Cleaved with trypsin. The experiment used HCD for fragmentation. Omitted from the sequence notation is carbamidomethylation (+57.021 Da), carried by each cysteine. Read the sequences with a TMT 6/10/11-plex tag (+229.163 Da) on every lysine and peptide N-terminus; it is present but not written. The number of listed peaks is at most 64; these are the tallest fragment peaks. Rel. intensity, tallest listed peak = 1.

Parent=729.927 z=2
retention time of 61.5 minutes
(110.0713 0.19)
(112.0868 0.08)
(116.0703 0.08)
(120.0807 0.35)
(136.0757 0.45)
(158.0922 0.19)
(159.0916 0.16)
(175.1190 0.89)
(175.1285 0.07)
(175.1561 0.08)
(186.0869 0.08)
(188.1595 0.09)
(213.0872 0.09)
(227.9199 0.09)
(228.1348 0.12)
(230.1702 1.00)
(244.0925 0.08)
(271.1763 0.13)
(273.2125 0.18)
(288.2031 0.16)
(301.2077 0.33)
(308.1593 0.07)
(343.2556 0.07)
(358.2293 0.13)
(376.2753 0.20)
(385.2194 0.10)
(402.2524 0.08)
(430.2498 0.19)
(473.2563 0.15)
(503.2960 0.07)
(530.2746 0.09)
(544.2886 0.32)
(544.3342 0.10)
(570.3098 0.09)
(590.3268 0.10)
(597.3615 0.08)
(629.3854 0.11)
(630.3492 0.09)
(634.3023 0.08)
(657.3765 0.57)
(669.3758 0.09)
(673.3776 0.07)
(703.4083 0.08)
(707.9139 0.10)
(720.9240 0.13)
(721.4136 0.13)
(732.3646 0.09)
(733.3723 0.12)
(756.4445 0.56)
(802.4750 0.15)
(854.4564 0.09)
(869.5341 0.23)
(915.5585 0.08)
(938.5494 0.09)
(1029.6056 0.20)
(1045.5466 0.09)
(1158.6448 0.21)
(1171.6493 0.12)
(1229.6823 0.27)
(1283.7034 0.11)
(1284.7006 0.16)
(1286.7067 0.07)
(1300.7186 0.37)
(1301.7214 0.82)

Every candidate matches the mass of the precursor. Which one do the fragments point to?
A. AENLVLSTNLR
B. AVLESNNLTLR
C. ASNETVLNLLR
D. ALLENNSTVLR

It's A: AENLVLSTNLR. Per candidate, the matched b and y ions number 17 for A, 5 for B, 6 for C and 6 for D.

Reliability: 99%
Annotated peaks:
230.1702 tag ion
175.1190 y1
657.3765 b4
756.4445 b5
301.2077 b1
544.2886 b3
869.5341 b6
1158.6448 y10
1029.6056 y9
430.2498 b2
158.0922 y1-NH3
273.2125 a1
288.2031 y2
802.4750 y7
721.4136 parent-NH3²⁺
720.9240 parent-H2O²⁺
271.1763 y2-NH3
1171.6493 b9
228.1348 int NL
629.3854 a4
590.3268 y5
385.2194 y3-NH3
938.5494 b7-H2O
915.5585 y8
112.0868 R-NH3 immonium
402.2524 y3
703.4083 y6
244.0925 int EN
503.2960 y4